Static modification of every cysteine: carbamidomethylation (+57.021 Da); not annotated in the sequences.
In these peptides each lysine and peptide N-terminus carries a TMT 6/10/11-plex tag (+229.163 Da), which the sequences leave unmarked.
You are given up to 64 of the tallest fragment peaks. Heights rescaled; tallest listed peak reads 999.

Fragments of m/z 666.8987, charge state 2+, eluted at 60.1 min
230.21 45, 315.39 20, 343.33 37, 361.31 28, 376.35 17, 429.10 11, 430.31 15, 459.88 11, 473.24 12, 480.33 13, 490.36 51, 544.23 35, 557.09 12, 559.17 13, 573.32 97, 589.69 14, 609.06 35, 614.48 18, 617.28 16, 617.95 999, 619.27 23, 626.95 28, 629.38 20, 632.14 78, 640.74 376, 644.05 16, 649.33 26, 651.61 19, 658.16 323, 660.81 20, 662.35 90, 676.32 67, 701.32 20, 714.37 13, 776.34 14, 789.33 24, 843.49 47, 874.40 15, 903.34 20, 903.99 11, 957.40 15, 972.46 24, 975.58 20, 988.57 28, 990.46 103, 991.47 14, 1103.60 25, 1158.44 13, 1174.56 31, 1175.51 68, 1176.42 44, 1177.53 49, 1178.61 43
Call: LSNLGENK
Confidence: near certain, 99%
Elemental formula: C52[13C]8H103N13[15N]2O18
Theoretical neutral mass: 1331.7815 Da
Matched intensity: 23%
Cleavages seen: 5 of 7
From protein: Roquin-2 (Rc3h2, P0C090)
Order not shown by the fragments: S2-N3, N7-K8
Identified fragments:
precursor-H2O 2+: 658.16
y7: 990.46
y4: 676.32
y2: 490.36
b6: 843.49
b1: 343.33
b3: 544.23
y5: 789.33
y7-H2O: 972.46
y3: 619.27
y7 isotope: 991.47

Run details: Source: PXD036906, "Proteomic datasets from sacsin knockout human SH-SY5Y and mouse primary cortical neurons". The sample is from Mus musculus. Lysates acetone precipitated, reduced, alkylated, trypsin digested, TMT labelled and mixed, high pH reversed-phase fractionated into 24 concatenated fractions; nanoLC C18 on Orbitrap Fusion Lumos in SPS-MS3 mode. Protease used: trypsin. Acquired with CID fragmentation. Fragment tolerance: 0.5 m/z.